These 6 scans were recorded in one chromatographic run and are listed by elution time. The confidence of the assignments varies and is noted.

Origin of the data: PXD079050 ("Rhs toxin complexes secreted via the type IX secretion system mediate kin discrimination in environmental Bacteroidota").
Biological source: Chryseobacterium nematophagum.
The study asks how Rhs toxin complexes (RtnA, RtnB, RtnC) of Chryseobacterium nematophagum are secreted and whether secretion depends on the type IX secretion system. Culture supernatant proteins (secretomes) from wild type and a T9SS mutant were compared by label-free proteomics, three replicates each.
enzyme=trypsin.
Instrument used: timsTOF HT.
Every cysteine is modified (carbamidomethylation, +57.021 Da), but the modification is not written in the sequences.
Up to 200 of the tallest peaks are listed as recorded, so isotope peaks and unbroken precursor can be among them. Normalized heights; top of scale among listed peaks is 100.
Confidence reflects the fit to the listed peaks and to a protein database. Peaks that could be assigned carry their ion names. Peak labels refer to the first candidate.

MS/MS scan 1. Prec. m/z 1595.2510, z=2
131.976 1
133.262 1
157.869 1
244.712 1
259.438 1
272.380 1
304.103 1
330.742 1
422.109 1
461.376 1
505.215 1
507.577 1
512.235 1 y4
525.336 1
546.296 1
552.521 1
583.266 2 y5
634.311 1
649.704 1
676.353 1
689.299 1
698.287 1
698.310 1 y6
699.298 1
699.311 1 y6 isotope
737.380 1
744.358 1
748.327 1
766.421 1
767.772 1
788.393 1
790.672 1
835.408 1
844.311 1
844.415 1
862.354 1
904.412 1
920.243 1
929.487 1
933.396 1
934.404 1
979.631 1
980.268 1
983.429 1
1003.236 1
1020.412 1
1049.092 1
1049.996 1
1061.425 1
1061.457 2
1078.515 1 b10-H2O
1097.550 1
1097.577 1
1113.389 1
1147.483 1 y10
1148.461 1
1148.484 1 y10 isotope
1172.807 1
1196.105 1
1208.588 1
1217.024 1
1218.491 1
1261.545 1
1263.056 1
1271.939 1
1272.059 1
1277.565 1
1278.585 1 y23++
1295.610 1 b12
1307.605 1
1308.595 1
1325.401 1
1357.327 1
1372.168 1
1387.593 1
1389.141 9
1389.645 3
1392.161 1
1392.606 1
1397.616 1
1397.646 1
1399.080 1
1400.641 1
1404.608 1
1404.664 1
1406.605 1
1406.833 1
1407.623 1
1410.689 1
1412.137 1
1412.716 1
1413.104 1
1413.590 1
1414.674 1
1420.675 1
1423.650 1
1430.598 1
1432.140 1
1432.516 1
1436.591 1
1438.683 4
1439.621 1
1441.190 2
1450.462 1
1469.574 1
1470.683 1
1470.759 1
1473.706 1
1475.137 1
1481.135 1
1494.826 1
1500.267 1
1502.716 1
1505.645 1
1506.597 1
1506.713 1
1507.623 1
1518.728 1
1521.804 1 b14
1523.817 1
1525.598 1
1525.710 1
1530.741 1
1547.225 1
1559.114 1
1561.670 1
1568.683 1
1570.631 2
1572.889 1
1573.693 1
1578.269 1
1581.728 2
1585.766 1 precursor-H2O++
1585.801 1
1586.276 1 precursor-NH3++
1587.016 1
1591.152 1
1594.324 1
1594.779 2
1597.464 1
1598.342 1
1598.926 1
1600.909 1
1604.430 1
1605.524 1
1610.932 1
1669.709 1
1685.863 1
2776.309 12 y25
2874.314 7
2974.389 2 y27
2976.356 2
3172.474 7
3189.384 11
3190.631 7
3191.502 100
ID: LTTPYGTFNTQAIIYTQGASQAYDAYDSK with an M+1 precursor
Assignment confidence: outside chance, 15%
Lower-ranked matches: LTTPYGTFNTQAIIYTQGASQ[Deamidated]AYDAYDSK (outside chance, 15%); LTTPYGTFNTQ[Deamidated]AIIYTQGASQAYDAYDSK (outside chance, 10%); LTTPYGTFNTQAIIYTQ[Deamidated]GASQAYDAYDSK (outside chance, 10%)

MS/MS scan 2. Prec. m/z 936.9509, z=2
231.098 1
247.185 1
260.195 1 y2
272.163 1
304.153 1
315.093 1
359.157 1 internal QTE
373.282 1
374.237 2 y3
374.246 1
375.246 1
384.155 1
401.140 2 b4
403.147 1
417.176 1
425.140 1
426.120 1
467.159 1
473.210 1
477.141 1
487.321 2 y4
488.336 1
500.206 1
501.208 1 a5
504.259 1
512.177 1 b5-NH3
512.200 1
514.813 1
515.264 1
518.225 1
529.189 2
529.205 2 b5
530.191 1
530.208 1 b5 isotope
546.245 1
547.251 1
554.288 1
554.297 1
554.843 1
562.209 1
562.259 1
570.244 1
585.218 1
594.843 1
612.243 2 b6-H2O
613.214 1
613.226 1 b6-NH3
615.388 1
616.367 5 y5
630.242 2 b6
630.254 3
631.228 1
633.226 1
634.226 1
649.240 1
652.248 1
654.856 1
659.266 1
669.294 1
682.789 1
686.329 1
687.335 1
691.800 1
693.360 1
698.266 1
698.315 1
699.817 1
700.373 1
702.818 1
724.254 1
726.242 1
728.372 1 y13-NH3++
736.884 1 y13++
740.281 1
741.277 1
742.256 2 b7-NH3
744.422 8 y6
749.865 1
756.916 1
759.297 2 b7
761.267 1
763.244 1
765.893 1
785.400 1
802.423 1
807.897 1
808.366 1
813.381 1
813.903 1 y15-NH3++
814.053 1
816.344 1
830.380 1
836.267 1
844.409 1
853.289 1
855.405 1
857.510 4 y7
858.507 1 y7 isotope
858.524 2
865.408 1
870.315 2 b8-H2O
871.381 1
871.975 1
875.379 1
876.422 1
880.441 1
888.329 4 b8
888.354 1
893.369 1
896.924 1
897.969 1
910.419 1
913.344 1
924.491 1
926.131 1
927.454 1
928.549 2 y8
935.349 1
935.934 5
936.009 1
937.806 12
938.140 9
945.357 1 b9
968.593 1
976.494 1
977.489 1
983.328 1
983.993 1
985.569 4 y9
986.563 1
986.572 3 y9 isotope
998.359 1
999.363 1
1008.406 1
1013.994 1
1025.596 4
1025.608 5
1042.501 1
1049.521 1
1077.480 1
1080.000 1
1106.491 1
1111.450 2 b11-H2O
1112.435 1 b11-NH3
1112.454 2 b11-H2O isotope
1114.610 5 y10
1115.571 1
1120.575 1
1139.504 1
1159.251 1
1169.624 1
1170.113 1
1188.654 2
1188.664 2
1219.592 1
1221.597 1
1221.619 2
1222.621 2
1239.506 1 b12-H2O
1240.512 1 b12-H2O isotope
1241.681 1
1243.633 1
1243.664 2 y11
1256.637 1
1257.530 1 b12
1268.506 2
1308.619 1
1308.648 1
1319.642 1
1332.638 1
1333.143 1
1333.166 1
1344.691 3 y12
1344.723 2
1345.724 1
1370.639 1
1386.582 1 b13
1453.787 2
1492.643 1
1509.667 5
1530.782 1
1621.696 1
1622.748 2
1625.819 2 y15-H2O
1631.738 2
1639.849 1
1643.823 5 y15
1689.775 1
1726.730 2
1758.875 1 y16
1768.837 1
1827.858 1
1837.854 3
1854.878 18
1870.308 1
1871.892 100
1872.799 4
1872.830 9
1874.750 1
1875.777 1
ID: NDNGQTEQ[Deamidated]GALQQ[Deamidated]LNIK
Assignment confidence: secure, 98%
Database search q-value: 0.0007

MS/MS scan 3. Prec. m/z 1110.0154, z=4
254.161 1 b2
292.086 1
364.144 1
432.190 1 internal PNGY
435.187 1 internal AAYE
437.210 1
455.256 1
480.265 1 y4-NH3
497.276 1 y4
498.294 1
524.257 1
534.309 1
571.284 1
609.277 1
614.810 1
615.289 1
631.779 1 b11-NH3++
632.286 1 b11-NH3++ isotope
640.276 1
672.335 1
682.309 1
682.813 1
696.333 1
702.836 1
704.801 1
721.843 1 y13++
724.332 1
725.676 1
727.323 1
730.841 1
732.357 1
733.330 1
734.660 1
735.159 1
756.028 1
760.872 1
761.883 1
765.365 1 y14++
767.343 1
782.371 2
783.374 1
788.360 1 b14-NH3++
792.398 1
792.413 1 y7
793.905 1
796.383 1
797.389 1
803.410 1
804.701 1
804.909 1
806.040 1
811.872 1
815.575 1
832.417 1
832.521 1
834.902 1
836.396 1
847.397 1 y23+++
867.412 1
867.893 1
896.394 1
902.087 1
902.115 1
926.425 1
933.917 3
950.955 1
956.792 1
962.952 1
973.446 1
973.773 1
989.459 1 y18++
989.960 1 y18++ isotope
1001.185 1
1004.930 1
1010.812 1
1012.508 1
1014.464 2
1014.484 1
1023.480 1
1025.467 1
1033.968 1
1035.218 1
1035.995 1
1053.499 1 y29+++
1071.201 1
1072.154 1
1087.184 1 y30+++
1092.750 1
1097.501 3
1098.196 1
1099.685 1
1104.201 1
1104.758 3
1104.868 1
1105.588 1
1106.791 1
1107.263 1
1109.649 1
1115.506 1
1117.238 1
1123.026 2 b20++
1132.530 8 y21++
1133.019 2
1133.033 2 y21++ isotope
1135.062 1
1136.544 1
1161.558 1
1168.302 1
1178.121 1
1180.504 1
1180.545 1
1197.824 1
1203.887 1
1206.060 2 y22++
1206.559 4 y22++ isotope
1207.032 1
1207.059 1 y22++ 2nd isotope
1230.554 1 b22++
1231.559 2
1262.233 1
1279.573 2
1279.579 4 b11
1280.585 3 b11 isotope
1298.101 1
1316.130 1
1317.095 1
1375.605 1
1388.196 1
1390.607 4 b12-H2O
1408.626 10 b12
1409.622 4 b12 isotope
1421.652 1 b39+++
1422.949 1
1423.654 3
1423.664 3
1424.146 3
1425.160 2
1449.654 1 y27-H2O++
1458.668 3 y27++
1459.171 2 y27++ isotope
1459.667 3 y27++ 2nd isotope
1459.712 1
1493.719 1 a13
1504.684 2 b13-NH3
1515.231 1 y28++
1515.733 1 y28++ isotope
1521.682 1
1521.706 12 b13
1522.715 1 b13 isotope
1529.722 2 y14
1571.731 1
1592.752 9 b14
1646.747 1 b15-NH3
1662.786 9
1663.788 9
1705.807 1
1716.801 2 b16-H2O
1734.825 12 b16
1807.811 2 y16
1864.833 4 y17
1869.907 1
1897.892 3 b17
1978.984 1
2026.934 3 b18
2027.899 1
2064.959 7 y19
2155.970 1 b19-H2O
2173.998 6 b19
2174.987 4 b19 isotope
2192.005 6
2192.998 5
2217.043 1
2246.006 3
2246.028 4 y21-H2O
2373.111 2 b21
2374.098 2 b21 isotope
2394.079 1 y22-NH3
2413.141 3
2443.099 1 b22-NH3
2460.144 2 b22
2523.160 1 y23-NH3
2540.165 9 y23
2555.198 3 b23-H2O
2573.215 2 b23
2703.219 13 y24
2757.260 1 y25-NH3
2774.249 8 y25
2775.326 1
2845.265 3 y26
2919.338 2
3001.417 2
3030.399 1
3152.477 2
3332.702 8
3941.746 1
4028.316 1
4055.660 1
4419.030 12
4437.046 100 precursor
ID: RPNGYNQSNFTQ[Deamidated]IAAAYEFAQSIGDYSTNSPNHHGTPPQR
Assignment confidence: favoured, 65%
Lower-ranked matches: RPN[Deamidated]GYNQSNFTQIAAAYEFAQSIGDYSTNSPNHHGTPPQR (outside chance, 15%)
Positional isomers that this scan does not fully resolve.

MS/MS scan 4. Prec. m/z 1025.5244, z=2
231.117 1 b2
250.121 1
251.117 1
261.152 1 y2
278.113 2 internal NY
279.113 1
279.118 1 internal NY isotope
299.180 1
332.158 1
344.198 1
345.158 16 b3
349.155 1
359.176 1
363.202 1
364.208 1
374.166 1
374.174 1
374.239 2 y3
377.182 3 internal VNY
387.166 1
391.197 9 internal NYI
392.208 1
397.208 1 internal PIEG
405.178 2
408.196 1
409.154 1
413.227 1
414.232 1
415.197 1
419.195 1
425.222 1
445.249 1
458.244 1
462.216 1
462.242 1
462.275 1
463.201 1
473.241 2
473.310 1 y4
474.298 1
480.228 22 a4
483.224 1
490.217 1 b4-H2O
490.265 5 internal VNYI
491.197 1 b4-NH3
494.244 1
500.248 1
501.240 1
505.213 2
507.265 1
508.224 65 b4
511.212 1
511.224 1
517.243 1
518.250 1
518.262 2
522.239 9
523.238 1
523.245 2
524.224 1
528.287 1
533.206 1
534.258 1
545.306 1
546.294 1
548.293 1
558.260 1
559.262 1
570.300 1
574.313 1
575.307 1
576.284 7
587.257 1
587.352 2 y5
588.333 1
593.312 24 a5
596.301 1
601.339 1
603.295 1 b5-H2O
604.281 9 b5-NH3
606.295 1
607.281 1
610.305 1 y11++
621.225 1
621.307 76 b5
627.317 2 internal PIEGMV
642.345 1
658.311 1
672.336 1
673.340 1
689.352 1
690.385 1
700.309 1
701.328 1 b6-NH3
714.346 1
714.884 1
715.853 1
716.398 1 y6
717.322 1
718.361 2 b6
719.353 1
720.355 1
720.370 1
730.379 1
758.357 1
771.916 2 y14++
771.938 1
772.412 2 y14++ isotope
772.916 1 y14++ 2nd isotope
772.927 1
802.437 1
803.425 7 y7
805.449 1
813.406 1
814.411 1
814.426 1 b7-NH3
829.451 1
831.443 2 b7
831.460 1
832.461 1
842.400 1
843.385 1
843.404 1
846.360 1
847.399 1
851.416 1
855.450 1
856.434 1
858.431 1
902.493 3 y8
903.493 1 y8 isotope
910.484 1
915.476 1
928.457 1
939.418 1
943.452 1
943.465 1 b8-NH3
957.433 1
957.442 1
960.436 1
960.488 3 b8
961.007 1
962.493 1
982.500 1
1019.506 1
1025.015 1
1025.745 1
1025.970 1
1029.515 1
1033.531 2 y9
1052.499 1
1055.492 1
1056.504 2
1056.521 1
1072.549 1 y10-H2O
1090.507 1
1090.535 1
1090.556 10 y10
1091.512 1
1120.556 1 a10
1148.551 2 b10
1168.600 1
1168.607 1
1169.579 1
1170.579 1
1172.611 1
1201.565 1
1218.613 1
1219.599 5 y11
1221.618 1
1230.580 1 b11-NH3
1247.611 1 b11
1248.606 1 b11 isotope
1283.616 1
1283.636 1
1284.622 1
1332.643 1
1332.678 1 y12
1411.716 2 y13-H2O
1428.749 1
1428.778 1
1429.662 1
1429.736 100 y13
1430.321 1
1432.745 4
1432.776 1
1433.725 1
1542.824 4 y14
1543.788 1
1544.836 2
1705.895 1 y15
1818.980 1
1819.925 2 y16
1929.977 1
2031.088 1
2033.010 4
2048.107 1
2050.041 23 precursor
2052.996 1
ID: MVNYIPIEGMVSQ[Deamidated]NVLNK
Assignment confidence: probable, 95%
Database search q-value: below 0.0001

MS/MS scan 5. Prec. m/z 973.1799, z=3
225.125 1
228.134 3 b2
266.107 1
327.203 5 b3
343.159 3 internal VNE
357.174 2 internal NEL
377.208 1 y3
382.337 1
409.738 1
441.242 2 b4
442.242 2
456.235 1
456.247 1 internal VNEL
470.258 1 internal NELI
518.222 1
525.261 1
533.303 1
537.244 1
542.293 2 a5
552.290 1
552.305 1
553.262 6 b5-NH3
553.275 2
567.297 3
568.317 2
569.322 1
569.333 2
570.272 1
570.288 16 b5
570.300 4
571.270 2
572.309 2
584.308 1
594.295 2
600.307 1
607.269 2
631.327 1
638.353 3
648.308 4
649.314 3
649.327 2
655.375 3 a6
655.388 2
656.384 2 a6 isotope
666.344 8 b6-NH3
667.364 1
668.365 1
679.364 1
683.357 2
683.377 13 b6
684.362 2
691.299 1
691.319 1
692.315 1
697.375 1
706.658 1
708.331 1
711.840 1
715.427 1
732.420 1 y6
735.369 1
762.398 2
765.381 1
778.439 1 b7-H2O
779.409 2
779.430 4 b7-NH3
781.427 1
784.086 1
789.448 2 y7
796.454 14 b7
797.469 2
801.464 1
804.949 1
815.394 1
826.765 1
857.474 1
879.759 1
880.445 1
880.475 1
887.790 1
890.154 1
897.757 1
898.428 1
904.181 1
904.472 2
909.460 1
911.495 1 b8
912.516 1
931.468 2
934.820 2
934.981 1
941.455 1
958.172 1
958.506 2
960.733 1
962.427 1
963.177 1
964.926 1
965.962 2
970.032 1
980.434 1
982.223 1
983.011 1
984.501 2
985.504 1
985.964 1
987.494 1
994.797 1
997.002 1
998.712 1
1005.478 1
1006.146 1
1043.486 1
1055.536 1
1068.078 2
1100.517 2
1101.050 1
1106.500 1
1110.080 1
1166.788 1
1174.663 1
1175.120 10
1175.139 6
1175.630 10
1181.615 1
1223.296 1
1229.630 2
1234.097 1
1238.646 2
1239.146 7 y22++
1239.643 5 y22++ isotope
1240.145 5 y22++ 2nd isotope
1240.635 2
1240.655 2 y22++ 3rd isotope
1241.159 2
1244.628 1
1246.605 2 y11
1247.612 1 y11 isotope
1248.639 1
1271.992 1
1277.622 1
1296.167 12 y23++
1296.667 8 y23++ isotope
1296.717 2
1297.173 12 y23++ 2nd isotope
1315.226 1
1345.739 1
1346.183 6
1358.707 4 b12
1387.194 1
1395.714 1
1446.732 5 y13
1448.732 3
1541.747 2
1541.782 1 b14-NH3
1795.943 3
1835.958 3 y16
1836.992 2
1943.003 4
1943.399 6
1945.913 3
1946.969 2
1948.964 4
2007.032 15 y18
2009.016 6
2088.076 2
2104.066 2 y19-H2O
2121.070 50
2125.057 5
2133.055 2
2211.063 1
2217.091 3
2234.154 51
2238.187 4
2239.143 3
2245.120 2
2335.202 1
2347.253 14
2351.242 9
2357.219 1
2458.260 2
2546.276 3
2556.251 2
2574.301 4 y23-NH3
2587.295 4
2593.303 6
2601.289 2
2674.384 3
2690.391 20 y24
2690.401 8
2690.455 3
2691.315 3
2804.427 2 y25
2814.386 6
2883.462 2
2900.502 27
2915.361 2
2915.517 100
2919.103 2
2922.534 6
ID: LNVNELIN[Deamidated]GNYLISLDLDNGQKVTEK
Assignment confidence: probable, 90%
Lower-ranked matches: LNVNELINGNYLISLDLDNGQKVTEK with an M+1 precursor (outside chance, 5%)

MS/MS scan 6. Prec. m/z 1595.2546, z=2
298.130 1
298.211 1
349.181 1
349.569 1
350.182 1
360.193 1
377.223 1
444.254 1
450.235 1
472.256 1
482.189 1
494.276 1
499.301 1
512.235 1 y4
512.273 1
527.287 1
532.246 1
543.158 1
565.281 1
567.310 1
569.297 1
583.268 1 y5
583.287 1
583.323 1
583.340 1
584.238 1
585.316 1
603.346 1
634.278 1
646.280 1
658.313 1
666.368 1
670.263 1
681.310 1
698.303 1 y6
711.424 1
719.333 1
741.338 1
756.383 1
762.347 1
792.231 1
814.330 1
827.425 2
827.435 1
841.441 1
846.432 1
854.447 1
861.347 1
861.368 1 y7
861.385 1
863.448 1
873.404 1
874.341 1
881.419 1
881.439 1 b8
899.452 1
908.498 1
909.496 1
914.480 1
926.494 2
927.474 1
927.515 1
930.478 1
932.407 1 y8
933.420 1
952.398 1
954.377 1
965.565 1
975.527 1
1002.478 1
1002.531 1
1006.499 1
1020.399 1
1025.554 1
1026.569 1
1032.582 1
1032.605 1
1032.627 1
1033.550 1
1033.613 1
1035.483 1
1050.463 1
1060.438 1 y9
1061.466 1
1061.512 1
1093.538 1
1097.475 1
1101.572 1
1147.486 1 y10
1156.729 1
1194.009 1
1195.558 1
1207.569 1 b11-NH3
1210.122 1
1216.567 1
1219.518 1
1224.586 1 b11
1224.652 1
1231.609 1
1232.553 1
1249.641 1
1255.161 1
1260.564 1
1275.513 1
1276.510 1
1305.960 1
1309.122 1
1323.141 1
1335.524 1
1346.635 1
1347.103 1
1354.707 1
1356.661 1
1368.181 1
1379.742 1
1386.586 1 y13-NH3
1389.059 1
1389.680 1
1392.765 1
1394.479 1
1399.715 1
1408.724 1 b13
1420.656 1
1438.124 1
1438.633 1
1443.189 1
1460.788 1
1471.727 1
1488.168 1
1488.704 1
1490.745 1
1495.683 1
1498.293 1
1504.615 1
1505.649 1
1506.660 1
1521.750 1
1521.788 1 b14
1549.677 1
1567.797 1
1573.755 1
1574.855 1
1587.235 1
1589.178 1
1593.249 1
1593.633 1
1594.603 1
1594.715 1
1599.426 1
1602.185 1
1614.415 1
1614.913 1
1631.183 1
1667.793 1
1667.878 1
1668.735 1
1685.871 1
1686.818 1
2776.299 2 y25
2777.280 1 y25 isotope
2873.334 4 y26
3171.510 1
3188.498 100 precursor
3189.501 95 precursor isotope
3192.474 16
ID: LTTPYGTFNTQAIIYTQGASQAYDAYDSK with an M+1 precursor
Assignment confidence: uncertain, 50%